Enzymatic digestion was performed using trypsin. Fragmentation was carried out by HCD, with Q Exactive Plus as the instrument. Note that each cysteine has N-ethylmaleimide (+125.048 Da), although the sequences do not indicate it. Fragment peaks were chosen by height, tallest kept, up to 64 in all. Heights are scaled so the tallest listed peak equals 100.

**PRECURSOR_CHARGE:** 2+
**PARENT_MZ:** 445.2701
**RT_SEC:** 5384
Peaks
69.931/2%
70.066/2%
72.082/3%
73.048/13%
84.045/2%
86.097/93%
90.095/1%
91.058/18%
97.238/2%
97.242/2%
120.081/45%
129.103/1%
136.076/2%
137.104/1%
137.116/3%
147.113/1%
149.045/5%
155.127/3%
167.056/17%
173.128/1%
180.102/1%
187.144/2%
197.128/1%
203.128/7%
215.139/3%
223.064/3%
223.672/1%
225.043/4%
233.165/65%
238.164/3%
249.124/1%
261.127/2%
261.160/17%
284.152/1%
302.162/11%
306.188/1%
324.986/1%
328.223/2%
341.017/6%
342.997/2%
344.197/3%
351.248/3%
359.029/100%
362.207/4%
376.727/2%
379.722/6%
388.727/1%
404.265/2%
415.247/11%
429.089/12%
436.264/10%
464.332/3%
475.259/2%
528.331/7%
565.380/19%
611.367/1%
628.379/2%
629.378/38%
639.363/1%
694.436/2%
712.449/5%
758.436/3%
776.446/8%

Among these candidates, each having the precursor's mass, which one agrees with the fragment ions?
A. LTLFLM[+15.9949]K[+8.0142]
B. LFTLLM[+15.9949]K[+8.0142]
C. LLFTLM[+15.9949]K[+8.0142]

It's B: LFTLLM[+15.9949]K[+8.0142]. b and y ion matches: 7 for A, 9 for B and 5 for C.

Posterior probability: 0.99
Fragment ions:
imm. L/I 86.097
imm. F 120.081
y(1)-H2O 137.116
y(1) 155.127
internal-TL-CO 187.144
internal-TL-H2O 197.128
internal-TL 215.139
a(2) 233.165
y(2)-CH4SO 238.164
internal-FT 249.124
internal-LM[+15.9949] 261.127
b(2) 261.160
y(2)-H2O 284.152
y(2) 302.162
y(5)-H2O²⁺ 306.188
internal-TLL 328.223
b(3)-H2O 344.197
y(3)-CH4SO 351.248
b(3) 362.207
y(6)-H2O²⁺ 379.722
y(6)²⁺ 388.727
y(3) 415.247
precursor-H2O²⁺ 436.264
y(4)-CH4SO 464.332
internal-TLLM[+15.9949] 475.259
y(4) 528.331
y(5)-CH4SO 565.380
y(5)-H2O 611.367
y(5) 629.378
y(6)-CH4SO 712.449
y(6)-H2O 758.436
y(6) 776.446